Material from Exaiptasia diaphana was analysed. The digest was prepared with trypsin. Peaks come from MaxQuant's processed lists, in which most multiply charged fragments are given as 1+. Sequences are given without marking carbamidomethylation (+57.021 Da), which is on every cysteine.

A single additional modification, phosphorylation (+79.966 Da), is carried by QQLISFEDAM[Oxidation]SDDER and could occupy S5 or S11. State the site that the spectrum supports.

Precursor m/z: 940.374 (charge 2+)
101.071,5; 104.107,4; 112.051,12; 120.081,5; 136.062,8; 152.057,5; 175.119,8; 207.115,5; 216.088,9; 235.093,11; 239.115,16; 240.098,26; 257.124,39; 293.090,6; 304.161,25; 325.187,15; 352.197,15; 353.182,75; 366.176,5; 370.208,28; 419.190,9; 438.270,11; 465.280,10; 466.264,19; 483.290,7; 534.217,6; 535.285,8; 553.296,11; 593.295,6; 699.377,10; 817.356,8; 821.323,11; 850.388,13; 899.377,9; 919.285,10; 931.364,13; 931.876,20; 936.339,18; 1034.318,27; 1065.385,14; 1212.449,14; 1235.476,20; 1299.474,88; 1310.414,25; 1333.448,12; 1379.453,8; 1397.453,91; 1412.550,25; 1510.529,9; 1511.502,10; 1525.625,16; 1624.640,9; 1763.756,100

The modification is placed on S11, which gives QQLISFEDAM[Oxidation]S[Phospho]DDER. Modification at S11 explains y7 at 919.285, y8 at 1034.318 and y10 at 1310.414; modification at S5 does not.

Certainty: 99%
Identified fragments: 1397.45 is y11 | 1299.47 is y11-98 | 353.18 is b3-17 | 257.12 is b2 | 370.21 is b3 | 1034.32 is y8 | 240.10 is b2-17 | 304.16 is y2 | 1412.55 is y12-98 | 1310.41 is y10 | 931.88 is prec-17(2+) | 466.26 is b4-17 | 936.34 is y8-98 | 239.12 is b2-18 | 1525.63 is y13-98 | 352.20 is b3-18 | 1065.39 is y9-98 | 1212.45 is y10-98 | 931.36 is prec-18(2+) | 1333.45 is y11-64 | 553.30 is b5-17 | 821.32 is y7-98 | 465.28 is b4-18 | 699.38 is b6-18 | 919.29 is y7 | 1510.53 is y12 | 419.19 is y3 | 1379.45 is y11-18 | 175.12 is y1 | 483.29 is b4 | 534.22 is y4 | 120.08 is imm(F) | 101.07 is a1